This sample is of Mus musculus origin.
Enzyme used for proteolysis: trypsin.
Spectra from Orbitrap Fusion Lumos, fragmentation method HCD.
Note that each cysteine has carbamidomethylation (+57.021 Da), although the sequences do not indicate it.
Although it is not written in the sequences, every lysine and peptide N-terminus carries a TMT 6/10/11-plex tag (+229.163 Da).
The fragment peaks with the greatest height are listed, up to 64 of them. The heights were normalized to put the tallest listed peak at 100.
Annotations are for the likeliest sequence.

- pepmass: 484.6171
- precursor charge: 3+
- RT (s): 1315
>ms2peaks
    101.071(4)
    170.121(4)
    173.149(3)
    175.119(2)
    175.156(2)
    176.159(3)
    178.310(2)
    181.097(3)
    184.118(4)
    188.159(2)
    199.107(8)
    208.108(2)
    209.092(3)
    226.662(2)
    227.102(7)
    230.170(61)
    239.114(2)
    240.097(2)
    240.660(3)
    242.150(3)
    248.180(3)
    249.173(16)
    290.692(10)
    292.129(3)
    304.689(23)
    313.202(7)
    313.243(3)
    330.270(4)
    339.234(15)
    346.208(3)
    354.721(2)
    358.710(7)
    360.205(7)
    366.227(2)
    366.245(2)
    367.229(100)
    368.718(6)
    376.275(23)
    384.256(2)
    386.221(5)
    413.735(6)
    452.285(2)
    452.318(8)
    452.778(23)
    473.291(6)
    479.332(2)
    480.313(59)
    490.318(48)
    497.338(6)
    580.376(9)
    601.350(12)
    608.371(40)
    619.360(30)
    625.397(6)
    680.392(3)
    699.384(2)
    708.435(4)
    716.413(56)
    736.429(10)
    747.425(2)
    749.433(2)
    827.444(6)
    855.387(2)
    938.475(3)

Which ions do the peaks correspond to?
376.28 y1, 490.32 y2, 619.36 y3, 716.41 y4, 358.71 y4++, 367.23 b1, 184.12 b1++, 480.31 b2, 240.66 b2++, 608.37 b3, 304.69 b3++, 736.43 b4, 368.72 b4++, 473.29 y2-NH3, 601.35 y3-H2O, 699.38 y4-NH3, 827.44 y5-NH3, 413.74 y5-H2O++, 360.21 b4-NH3++, 339.23 a1, 452.32 a2, 580.38 a3, 708.44 a4, 199.11 int PE-CO, 209.09 int PE-H2O, 227.10 int PE, 242.15 int LQ, 101.07 Q immonium, 230.17 tag ion

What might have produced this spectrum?
HLQQPENK (confident, 99%)